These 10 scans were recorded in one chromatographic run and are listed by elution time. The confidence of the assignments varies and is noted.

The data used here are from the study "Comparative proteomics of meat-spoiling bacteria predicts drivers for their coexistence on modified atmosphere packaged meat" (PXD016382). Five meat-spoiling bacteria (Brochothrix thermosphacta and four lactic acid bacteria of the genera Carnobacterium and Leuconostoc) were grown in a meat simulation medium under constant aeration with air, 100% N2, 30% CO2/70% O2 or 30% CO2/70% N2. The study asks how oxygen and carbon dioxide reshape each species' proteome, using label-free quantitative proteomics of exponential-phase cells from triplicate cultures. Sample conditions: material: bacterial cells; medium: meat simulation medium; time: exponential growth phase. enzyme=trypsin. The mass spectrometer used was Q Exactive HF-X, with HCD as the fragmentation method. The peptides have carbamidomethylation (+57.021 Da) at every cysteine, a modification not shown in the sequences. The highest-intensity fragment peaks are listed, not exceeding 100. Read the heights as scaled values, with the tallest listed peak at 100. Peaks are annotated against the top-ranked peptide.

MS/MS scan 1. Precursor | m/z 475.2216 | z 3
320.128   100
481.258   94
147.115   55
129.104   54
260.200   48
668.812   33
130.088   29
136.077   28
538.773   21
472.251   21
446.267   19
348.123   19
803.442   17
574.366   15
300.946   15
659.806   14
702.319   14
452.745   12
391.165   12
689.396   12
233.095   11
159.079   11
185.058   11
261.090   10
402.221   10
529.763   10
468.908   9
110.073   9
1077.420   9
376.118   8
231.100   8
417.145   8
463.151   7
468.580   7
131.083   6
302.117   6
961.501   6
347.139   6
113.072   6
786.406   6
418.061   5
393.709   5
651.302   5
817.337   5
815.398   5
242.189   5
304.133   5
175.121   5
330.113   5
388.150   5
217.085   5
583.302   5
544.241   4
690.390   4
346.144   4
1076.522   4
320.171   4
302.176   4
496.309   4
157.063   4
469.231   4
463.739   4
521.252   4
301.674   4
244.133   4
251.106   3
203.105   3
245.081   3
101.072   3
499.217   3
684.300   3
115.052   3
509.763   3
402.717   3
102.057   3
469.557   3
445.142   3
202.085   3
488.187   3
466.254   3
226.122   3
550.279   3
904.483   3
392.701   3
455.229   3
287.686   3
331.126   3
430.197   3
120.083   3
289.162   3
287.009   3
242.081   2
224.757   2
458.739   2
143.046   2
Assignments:
320.13 a(3)+
481.26 y(9)++
147.12 y(1)+
129.10 y(1)-H2O+
260.20 y(2)+
668.81 y(12)++
130.09 y(1)-NH3+
136.08 Y immonium
538.77 y(10)++
472.25 y(9)-H2O++
446.27 y(4)+
348.12 b(3)+
803.44 y(7)+
574.37 y(5)+
659.81 y(12)-H2O++
452.75 y(8)++
689.40 y(6)+
233.10 internal N(-17.03)Y-CO
159.08 internal GT
185.06 b(2)+
261.09 internal N(-17.03)Y
402.22 y(7)++
529.76 y(10)-H2O++
376.12 internal N(-17.03)YD
463.15 b(4)+
131.08 internal GT-CO
961.50 y(9)+
786.41 y(7)-NH3+
393.71 y(7)-NH3++
242.19 y(2)-H2O+
330.11 b(3)-H2O+
388.15 internal DGTN
157.06 a(2)+
244.13 internal DK
102.06 E immonium
445.14 b(4)-H2O+
904.48 y(8)+
287.69 y(5)++
430.20 internal DKGE
Possible peptides:
1. SN(-17.03)YDGTNDKGEIK	0.70
2. another sequence or form	0.30

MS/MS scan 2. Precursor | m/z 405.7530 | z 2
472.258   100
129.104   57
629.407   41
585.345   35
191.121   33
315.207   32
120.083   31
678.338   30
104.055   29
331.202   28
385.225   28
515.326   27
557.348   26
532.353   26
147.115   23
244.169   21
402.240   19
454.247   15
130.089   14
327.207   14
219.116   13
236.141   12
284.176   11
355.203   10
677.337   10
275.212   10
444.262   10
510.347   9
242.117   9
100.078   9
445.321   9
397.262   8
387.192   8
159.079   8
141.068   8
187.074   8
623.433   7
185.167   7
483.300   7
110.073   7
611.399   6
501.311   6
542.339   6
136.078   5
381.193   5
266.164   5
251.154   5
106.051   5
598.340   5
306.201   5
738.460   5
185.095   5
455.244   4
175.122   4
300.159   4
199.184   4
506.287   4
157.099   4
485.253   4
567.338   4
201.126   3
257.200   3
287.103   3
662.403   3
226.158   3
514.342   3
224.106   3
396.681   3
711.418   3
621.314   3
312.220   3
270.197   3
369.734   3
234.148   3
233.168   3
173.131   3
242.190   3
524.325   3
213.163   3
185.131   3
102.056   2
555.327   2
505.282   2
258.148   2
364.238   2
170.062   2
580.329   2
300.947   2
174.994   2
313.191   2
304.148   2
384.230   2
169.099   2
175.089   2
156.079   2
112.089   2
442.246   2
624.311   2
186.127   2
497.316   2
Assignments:
129.10 y(1)-H2O+
147.12 y(1)+
130.09 y(1)-NH3+
284.18 y(2)+
510.35 y(4)+
397.26 y(3)+
159.08 a(2)+
187.07 b(2)+
623.43 y(5)+
110.07 H immonium
266.16 y(2)-H2O+
738.46 y(6)+
300.16 b(3)+
312.22 y(5)++
369.73 y(6)++
Possible peptides:
1. ADLIIHK picked at isotope +1	0.90
Intensity explained: 17%

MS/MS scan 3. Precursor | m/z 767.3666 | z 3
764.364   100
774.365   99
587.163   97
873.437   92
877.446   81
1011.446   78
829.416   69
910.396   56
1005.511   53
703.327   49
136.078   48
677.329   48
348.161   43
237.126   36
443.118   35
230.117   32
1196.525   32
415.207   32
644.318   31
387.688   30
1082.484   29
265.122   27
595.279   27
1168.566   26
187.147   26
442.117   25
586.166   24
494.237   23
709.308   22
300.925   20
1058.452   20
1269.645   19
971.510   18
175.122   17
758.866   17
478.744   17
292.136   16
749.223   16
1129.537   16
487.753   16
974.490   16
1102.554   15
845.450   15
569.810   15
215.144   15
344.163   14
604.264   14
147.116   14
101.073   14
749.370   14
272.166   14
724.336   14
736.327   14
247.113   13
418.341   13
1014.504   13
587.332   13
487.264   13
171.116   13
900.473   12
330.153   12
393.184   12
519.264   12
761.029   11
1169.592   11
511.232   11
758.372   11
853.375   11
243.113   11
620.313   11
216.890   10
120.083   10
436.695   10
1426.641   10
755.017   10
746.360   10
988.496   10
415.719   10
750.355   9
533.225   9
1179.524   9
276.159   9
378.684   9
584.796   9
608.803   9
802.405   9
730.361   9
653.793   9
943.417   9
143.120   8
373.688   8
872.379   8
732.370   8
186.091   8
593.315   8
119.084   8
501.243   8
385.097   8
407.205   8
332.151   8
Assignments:
774.37 b(7)+
873.44 b(8)+
1011.45 y(9)+
910.40 y(8)+
703.33 b(6)+
230.12 internal ATG
1196.53 y(11)+
644.32 b(12)++
387.69 b(7)++
1082.48 y(10)+
595.28 y(5)+
494.24 y(4)+
478.74 b(9)-H2O++
487.75 b(9)++
974.49 b(9)+
1102.55 b(10)+
344.16 internal TQN
604.26 b(5)+
147.12 y(1)+
101.07 Q immonium
272.17 internal AVT
724.34 y(6)+
761.03 precursor-NH3+++
853.38 y(7)+
533.23 y(10)-NH3++
276.16 y(2)+
378.68 b(7)-H2O++
608.80 b(11)++
653.79 y(12)-H2O++
407.21 y(3)+
Possible peptides:
1. TRCDAVAVTQNATGEETSMEK picked at isotope +2	0.99
Intensity explained: 36%; Organism: Carnobacterium maltaromaticum

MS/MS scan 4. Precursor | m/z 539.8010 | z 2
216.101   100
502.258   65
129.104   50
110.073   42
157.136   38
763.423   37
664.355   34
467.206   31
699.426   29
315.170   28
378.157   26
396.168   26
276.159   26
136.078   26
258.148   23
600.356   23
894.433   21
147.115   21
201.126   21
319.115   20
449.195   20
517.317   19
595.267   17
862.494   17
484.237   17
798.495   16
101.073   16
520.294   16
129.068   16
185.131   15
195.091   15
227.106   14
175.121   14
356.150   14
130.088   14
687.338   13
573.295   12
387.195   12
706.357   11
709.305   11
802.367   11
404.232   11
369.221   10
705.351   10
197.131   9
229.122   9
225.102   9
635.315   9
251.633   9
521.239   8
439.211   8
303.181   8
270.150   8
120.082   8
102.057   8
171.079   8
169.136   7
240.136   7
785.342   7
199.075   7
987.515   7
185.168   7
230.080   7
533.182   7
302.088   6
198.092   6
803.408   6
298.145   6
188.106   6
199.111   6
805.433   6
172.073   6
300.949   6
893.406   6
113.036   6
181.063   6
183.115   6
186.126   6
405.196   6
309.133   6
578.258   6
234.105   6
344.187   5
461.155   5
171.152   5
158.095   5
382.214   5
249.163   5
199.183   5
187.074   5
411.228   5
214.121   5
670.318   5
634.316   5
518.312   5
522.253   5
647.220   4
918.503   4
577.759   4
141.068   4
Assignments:
216.10 b(2)+
763.42 y(6)+
664.36 y(5)+
699.43 y(6)-CH4SO+
315.17 b(3)+
600.36 y(5)-CH4SO+
517.32 y(4)+
862.49 y(7)+
798.50 y(7)-CH4SO+
101.07 Q immonium
175.12 y(1)+
404.23 y(3)+
303.18 y(2)+
199.08 b(2)-NH3+
198.09 b(2)-H2O+
298.15 b(3)-NH3+
188.11 a(2)+
158.10 y(1)-NH3+
382.21 y(6)++
Possible peptides:
1. TNVVM(+15.99)LTQR picked at isotope +1	0.99
Intensity explained: 28%; Organism: Carnobacterium maltaromaticum

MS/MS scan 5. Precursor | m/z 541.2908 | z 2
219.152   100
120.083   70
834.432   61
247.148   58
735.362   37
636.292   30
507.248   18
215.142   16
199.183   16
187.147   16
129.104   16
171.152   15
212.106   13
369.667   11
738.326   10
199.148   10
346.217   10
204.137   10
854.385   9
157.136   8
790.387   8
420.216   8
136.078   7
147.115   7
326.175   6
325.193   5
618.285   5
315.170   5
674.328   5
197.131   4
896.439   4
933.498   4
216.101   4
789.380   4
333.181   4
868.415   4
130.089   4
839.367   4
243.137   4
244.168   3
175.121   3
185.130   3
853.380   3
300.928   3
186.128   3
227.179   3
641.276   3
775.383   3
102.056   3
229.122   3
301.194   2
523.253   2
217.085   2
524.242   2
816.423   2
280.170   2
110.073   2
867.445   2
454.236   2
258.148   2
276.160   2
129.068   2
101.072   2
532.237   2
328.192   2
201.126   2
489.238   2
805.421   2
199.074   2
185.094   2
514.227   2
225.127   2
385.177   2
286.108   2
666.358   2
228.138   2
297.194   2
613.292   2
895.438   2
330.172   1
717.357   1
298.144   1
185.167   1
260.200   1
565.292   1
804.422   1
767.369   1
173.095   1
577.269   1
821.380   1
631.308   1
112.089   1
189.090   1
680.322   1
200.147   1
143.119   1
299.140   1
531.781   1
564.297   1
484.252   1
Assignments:
219.15 a(2)+
120.08 F immonium
834.43 y(8)+
247.15 b(2)+
735.36 y(7)+
636.29 y(6)+
507.25 y(5)+
129.10 y(1)-H2O+
171.15 internal VV-CO
199.15 internal VV
346.22 b(3)+
204.14 y(2)+
420.22 y(4)+
147.12 y(1)+
618.29 y(6)-H2O+
315.17 y(3)-H2O+
933.50 y(9)+
333.18 y(3)+
130.09 y(1)-NH3+
186.13 y(2)-H2O+
102.06 E immonium
229.12 internal VE
217.09 internal ES
816.42 y(8)-H2O+
328.19 internal VVE
201.13 internal VE-CO
489.24 y(5)-H2O+
199.07 internal ES-H2O
717.36 y(7)-H2O+
189.09 internal ES-CO
531.78 precursor-H2O++
Possible peptides:
1. FVVVESSEGK picked at isotope +1	0.99
Intensity explained: 66%; Organism: Carnobacterium maltaromaticum

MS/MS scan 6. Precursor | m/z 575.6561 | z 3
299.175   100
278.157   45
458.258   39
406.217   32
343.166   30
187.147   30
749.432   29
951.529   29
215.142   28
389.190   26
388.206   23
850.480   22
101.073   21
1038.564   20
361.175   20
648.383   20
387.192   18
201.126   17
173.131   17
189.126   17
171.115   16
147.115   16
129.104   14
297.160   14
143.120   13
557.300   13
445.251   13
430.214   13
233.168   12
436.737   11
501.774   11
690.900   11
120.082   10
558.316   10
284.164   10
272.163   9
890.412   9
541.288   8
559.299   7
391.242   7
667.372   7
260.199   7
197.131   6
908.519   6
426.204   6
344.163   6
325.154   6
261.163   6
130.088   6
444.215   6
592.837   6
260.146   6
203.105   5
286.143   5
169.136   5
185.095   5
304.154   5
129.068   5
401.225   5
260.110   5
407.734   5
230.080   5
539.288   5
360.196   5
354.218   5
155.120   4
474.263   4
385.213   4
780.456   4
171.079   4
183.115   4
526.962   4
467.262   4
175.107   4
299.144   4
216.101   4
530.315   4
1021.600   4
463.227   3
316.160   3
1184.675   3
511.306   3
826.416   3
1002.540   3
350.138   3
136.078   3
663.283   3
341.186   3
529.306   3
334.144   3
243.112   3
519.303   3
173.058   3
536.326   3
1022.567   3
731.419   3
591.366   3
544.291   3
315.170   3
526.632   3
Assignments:
101.07 a(2)+
690.90 y(11)++
667.37 y(5)+
908.52 y(7)+
344.16 b(4)+
592.84 y(9)++
129.07 b(2)+
780.46 y(6)+
530.32 y(4)+
1021.60 y(8)+
1184.68 y(9)+
511.31 y(8)++
136.08 Y immonium
243.11 b(3)+
Possible peptides:
1. GANTPVYIQIHNQIR picked at isotope +1	0.90
Intensity explained: 8%; Organism: Carnobacterium maltaromaticum

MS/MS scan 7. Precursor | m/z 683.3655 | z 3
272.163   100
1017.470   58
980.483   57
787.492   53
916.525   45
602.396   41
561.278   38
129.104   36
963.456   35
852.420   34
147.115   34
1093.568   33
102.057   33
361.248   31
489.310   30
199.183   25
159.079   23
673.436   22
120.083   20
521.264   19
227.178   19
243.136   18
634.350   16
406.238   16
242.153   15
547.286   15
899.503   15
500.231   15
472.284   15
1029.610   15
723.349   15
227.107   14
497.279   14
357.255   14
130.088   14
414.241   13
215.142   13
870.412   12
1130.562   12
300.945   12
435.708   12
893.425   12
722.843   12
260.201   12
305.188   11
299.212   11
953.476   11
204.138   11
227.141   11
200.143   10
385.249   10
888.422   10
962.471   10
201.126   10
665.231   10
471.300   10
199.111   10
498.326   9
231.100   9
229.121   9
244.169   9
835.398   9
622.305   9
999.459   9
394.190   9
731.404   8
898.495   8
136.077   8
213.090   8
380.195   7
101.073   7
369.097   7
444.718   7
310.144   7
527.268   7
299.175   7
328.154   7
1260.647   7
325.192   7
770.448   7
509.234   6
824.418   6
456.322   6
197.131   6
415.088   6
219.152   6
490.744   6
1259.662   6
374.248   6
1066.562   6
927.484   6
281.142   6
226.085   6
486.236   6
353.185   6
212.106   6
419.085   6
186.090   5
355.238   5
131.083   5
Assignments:
1017.47 b(9)+
787.49 y(7)+
916.53 y(8)+
602.40 y(5)+
561.28 b(5)+
129.10 y(1)-H2O+
147.12 y(1)+
102.06 E immonium
361.25 y(3)+
489.31 y(4)+
673.44 y(6)+
899.50 y(8)-NH3+
500.23 b(9)-H2O++
472.28 y(4)-NH3+
1029.61 y(9)+
723.35 b(13)++ iso1
497.28 b(5)-CH4SO+
130.09 y(1)-NH3+
414.24 b(4)+
870.41 b(8)-H2O+
1130.56 b(10)+
435.71 b(8)-H2O++
722.84 b(13)++
260.20 y(2)+
299.21 b(3)+
953.48 b(9)-CH4SO+
200.14 b(2)+
888.42 b(8)+
471.30 y(4)-H2O+
199.11 b(4)-NH3++
999.46 b(9)-H2O+
394.19 b(7)++
898.50 y(8)-H2O+
101.07 Q immonium
444.72 b(8)++
310.14 internal PET-H2O
299.18 internal NAI
328.15 internal PET
770.45 y(7)-NH3+
509.23 b(9)++
1066.56 b(10)-CH4SO+
281.14 b(5)++
Possible peptides:
1. KAVDM(+15.99)PETELENAIQTLK picked at isotope +2	0.99
Intensity explained: 48%; Organism: Carnobacterium maltaromaticum

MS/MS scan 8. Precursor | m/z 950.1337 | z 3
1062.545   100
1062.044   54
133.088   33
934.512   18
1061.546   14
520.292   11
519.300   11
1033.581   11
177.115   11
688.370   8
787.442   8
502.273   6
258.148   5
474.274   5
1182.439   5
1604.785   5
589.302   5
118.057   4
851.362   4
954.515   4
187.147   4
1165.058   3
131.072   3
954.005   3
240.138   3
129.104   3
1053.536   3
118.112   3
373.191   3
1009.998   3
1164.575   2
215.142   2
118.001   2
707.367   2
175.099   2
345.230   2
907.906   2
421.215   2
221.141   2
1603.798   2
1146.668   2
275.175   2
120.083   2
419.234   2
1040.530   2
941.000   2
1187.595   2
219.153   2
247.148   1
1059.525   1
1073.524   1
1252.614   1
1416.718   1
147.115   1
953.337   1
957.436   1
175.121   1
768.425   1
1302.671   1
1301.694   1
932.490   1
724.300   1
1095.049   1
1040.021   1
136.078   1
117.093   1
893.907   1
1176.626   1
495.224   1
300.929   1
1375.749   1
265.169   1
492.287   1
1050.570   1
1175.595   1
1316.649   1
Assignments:
934.51 y(8)+
1033.58 y(9)+
688.37 y(6)+
787.44 y(7)+
502.27 b(4)-H2O+
258.15 b(2)+
474.27 y(4)+
589.30 y(5)+
851.36 b(19)++
240.14 b(2)-H2O+
345.23 y(3)+
907.91 b(20)++
421.22 b(3)+
1146.67 y(10)+
120.08 F immonium
957.44 b(21)++
175.12 y(1)+
1301.69 y(12)-NH3+
136.08 Y immonium
495.22 internal PDGGPA
1375.75 y(13)+
Possible peptides:
1. EKYVPDGGPAGGDGGDGGDIVFVVDEGLR picked at isotope +1	0.90
Intensity explained: 21%; Organism: Carnobacterium maltaromaticum

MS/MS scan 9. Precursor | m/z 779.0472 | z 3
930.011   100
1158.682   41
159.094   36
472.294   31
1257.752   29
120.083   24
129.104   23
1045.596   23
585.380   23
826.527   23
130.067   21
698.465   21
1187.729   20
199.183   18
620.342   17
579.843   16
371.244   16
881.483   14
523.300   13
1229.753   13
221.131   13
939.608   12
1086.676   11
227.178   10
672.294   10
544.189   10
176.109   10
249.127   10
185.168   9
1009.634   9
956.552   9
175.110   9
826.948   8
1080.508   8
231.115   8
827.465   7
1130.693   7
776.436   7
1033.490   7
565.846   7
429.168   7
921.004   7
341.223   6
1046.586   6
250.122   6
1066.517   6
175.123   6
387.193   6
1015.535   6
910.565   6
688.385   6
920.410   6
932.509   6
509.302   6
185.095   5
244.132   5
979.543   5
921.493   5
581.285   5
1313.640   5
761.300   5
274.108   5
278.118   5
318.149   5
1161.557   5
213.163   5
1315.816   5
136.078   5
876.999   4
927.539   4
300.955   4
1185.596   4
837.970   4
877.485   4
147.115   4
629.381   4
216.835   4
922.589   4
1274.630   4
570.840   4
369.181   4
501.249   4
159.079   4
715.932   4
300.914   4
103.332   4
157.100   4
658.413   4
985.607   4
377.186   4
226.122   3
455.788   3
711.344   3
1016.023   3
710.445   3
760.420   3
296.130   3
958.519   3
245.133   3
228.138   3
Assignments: no assignments
Possible peptides: no confident match

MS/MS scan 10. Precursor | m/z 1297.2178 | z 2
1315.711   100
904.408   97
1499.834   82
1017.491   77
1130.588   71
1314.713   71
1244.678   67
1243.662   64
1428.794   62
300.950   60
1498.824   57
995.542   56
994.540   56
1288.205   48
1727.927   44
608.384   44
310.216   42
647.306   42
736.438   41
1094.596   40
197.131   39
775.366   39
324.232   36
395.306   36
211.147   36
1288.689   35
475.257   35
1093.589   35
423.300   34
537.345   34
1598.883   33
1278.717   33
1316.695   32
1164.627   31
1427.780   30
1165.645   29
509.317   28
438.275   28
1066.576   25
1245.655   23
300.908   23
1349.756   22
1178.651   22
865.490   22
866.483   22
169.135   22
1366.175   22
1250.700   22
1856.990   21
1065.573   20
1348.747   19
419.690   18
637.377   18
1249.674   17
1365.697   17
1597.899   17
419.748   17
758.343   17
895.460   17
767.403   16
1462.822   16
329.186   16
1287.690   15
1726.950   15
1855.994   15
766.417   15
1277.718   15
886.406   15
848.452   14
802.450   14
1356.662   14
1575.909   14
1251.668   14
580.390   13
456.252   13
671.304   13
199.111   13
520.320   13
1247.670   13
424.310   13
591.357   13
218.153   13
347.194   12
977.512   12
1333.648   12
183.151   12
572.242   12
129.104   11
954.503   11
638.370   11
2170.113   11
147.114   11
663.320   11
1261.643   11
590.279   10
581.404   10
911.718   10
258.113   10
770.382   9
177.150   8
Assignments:
1315.71 y(12)+ iso1
904.41 y(8)+
1499.83 y(14)+ iso1
1017.49 y(9)+
1130.59 y(10)+
1314.71 y(12)+
1243.66 y(11)+
1428.79 y(13)+ iso1
1498.82 y(14)+
995.54 b(9)+ iso1
994.54 b(9)+
608.38 b(6)+
310.22 b(3)+
647.31 y(6)+
736.44 b(7)+
1094.60 b(10)+ iso1
197.13 b(2)+
775.37 y(7)+
324.23 internal PLL
395.31 a(4)+
211.15 internal PL
475.26 y(4)+
1093.59 b(10)+
423.30 b(4)+
537.35 b(5)+
1278.72 b(12)+ iso1
1164.63 b(11)+
1427.78 y(13)+
509.32 internal PLLNA
438.28 internal PLLN
1349.76 b(13)+ iso1
865.49 b(8)+
169.14 a(2)+
1856.99 y(17)+ iso1
1348.75 b(13)+
637.38 internal PLLNAQ
1597.90 y(15)+
758.34 y(7)-NH3+
329.19 y(3)-H2O+
1287.69 precursor-NH3++
1726.95 y(16)+
1855.99 y(17)+
1277.72 b(12)+
886.41 y(8)-H2O+
848.45 b(8)-NH3+
580.39 a(6)+
520.32 b(5)-NH3+
591.36 b(6)-NH3+
218.15 y(2)+
347.19 y(3)+
977.51 b(9)-NH3+
183.15 internal PL-CO
129.10 y(1)-H2O+
147.11 y(1)+
590.28 y(5)+
258.11 internal QE
Possible peptides:
1. VPLLNAQEEVALALLIEQGDQEAK picked at isotope +2	0.99
Intensity explained: 68%; Organism: Carnobacterium maltaromaticum